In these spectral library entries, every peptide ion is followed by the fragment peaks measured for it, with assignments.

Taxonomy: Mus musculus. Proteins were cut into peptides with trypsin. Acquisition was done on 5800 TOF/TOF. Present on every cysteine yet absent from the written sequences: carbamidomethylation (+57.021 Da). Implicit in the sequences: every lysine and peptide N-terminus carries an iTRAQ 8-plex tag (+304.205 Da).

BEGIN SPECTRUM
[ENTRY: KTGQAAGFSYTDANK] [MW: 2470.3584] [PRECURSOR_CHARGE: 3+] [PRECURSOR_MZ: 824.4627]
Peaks
x=136.076 y=299 [immonium Y]
x=141.064 y=54
x=141.101 y=41
x=143.100 y=159
x=145.092 y=42
x=145.100 y=137
x=147.108 y=58
x=159.077 y=54
x=159.104 y=62
x=163.111 y=171
x=170.100 y=64
x=171.078 y=25
x=177.102 y=31
x=187.126 y=25
x=201.184 y=188
x=203.184 y=67
x=219.189 y=64
x=219.195 y=60
x=451.320 y=44 [y1]
x=511.823 y=25
x=512.325 y=81 [b4(2+)]
x=565.360 y=61 [y2]
x=569.359 y=34
x=583.361 y=74 [b6(2+)]
x=636.399 y=97 [y3]
x=671.410 y=65
x=719.914 y=26 [b9-H2O(2+)]
x=721.414 y=32
x=737.513 y=108 [b1]
x=751.427 y=99 [y4]
x=805.447 y=33
x=820.540 y=26 [b2-H2O]
x=838.554 y=30 [b2]
x=852.474 y=162 [y5]
x=862.468 y=28
x=909.486 y=25 [b12-H2O(2+)]
x=995.635 y=79
x=1015.534 y=62 [y6]
x=1024.634 y=39
x=1047.548 y=30
x=1094.674 y=191 [b5]
x=1102.552 y=35
x=1138.719 y=49
x=1166.710 y=99
x=1222.734 y=184 [b7]
x=1306.660 y=32 [y9]
x=1369.811 y=150 [b8]
x=1437.840 y=116
x=1456.832 y=149 [b9]
x=1591.911 y=61
x=1601.892 y=54 [b10-H2O]
x=1617.875 y=42
x=1720.962 y=56 [b11]
x=1834.963 y=104
x=1907.011 y=35 [b13]
x=2021.053 y=65 [b14]
x=2039.065 y=30
x=2149.130 y=41
x=2166.166 y=340
x=2253.190 y=99
x=2309.249 y=119
x=2327.252 y=150
x=2453.343 y=195
x=2471.374 y=999 [parent]
END SPECTRUM
Assignment confidence: 99%

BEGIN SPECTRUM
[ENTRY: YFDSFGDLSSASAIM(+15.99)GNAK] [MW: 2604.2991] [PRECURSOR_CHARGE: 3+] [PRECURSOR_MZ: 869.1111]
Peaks
x=140.146 y=152
x=141.095 y=255
x=147.112 y=174
x=158.082 y=403
x=203.185 y=125
x=305.206 y=194
x=315.134 y=111
x=323.219 y=151
x=389.142 y=141
x=451.317 y=261 [y1]
x=468.276 y=124 [b1]
x=469.279 y=131
x=510.748 y=115
x=511.251 y=119
x=522.354 y=221 [y2]
x=523.207 y=118
x=533.209 y=113
x=569.224 y=117
x=586.372 y=131
x=586.871 y=139
x=615.341 y=165 [b2]
x=625.305 y=297
x=625.810 y=363
x=633.421 y=698
x=636.397 y=217 [y3]
x=693.417 y=999 [y4]
x=730.366 y=107 [b3]
x=735.953 y=133
x=736.403 y=352
x=736.441 y=250
x=739.351 y=233
x=761.477 y=183
x=776.456 y=313 [y5-CH4SO]
x=783.873 y=125
x=809.890 y=162
x=839.437 y=170
x=840.453 y=999 [y5]
x=846.937 y=133
x=861.950 y=168
x=863.436 y=128 [parent-NH3(3+)]
x=953.532 y=510 [y6]
x=964.467 y=135 [b5]
x=965.473 y=345
x=979.487 y=133
x=996.489 y=159
x=1025.577 y=142
x=1111.615 y=457 [y8]
x=1136.517 y=622 [b7]
x=1171.719 y=343
x=1172.737 y=107
x=1249.605 y=136 [b8]
x=1336.648 y=245 [b9]
x=1452.870 y=109
x=1472.824 y=353
x=1563.727 y=406 [b12-H2O]
x=1633.776 y=450
x=1693.740 y=224
x=1719.872 y=467
x=1735.774 y=553
x=1735.955 y=768
x=1737.875 y=710
x=1738.983 y=625
x=1944.027 y=275
x=2027.076 y=132
END SPECTRUM
Assignment confidence: 99%

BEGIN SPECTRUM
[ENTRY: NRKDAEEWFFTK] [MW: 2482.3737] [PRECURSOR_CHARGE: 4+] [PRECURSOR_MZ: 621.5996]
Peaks
x=110.071 y=245
x=130.065 y=766
x=132.081 y=578
x=141.095 y=258
x=142.064 y=141
x=143.101 y=213
x=145.102 y=191
x=157.098 y=166
x=158.081 y=244
x=159.091 y=999 [immonium W]
x=159.106 y=214
x=160.088 y=202
x=161.112 y=133
x=162.096 y=183
x=163.112 y=188
x=170.058 y=60
x=201.175 y=113
x=201.182 y=232
x=219.189 y=108
x=305.211 y=129 [whole tag]
x=375.235 y=39
x=389.181 y=49
x=432.262 y=72
x=441.924 y=39
x=451.319 y=208 [y1]
x=475.284 y=290
x=475.945 y=80
x=484.266 y=62
x=491.288 y=55
x=496.331 y=43
x=514.277 y=42
x=528.654 y=46
x=546.632 y=108 [b8(3+)]
x=552.358 y=312 [y2]
x=553.332 y=66 [b4-NH3(2+)]
x=561.844 y=80 [b4(2+)]
x=605.333 y=46
x=624.287 y=48
x=648.354 y=49
x=649.263 y=48
x=653.375 y=79 [b6-NH3(2+)]
x=661.885 y=180 [b6(2+)]
x=678.374 y=47
x=686.355 y=49
x=699.438 y=389 [y3]
x=704.394 y=74
x=712.404 y=115
x=712.909 y=123
x=714.366 y=40
x=725.882 y=50
x=777.393 y=45
x=797.941 y=46
x=813.506 y=99
x=814.946 y=67
x=819.440 y=80 [b8(2+)]
x=819.950 y=170
x=889.462 y=47
x=1309.708 y=59
x=1451.808 y=840 [b7]
x=1609.898 y=378
x=1635.949 y=61
x=1737.936 y=52
x=1741.909 y=90
x=1783.945 y=142
END SPECTRUM
Assignment confidence: 99%

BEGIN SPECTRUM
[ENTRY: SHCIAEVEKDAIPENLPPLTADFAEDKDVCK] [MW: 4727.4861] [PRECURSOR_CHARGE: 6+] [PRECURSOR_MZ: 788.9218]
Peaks
x=110.074 y=657 [immonium H]
x=133.046 y=346
x=136.078 y=327
x=141.097 y=462
x=141.104 y=152
x=145.104 y=270
x=147.112 y=221
x=158.084 y=260
x=159.096 y=201
x=159.107 y=285
x=160.090 y=146
x=163.102 y=215
x=163.114 y=147
x=173.095 y=136
x=183.152 y=266
x=184.072 y=92
x=185.124 y=124
x=199.112 y=217
x=201.090 y=91
x=201.180 y=220
x=201.188 y=138
x=203.187 y=276
x=211.111 y=108
x=219.194 y=129
x=221.200 y=138
x=227.103 y=101 [PE internal]
x=341.150 y=358
x=401.715 y=145 [b4(2+)]
x=595.319 y=142
x=608.336 y=87
x=611.337 y=155 [y2]
x=689.327 y=251 [b3]
x=710.416 y=118 [y3]
x=803.414 y=101
x=810.470 y=93
x=825.437 y=95 [y4]
x=861.495 y=85
x=873.454 y=96 [b5]
x=901.626 y=129
x=951.491 y=136
x=981.031 y=108
x=1002.497 y=421 [b6]
x=1102.572 y=133
x=1321.669 y=84
x=1662.913 y=316 [b9]
x=1719.907 y=195 [y9]
x=1777.933 y=938 [b10]
x=1833.939 y=180
x=1848.971 y=999 [b11]
x=1851.002 y=190
x=1934.062 y=187 [a12]
x=1943.063 y=98
x=1962.055 y=958 [b12]
x=2007.022 y=364 [y12]
x=2065.077 y=94
x=2120.095 y=109 [y13]
x=2198.158 y=93
x=2216.163 y=264
x=2219.065 y=91
x=2221.917 y=96
x=2301.184 y=207
x=2314.223 y=896 [y15]
x=2414.275 y=100
x=4716.373 y=102
END SPECTRUM
Assignment confidence: 99%

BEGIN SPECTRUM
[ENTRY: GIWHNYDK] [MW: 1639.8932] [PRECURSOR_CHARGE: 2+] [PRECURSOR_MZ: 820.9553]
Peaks
x=110.072 y=130 [immonium H]
x=129.103 y=51
x=136.074 y=56 [immonium Y]
x=143.098 y=33
x=143.109 y=24
x=145.059 y=25
x=145.100 y=120
x=145.109 y=42
x=147.107 y=23
x=147.113 y=18
x=158.082 y=109
x=159.091 y=103 [immonium W]
x=161.074 y=12
x=161.110 y=30
x=163.099 y=28
x=163.112 y=39
x=166.058 y=12
x=188.111 y=10
x=201.184 y=52
x=203.173 y=10
x=203.184 y=14
x=219.194 y=16
x=224.121 y=21
x=235.083 y=12
x=362.236 y=53 [b1]
x=451.320 y=36 [y1]
x=456.756 y=14 [b5(2+)]
x=475.320 y=42 [b2]
x=566.341 y=11 [y2]
x=596.295 y=12
x=617.403 y=10
x=633.397 y=22 [a3]
x=661.396 y=66 [b3]
x=675.880 y=11
x=702.858 y=17
x=713.481 y=12
x=728.423 y=13
x=729.402 y=24 [y3]
x=729.441 y=12
x=759.951 y=11
x=770.471 y=17
x=798.451 y=20 [b4]
x=813.442 y=16
x=843.444 y=31 [y4]
x=843.472 y=13
x=912.503 y=30 [b5]
x=948.393 y=11
x=980.506 y=54 [y5]
x=1119.511 y=14
x=1166.590 y=48 [y6]
x=1190.572 y=24
x=1190.592 y=18 [b7]
x=1260.653 y=12
x=1336.676 y=23
x=1337.703 y=60
x=1422.716 y=71
x=1497.792 y=26
x=1539.905 y=29
x=1622.882 y=49
x=1624.787 y=18
x=1640.903 y=999 [parent]
END SPECTRUM
Assignment confidence: 99%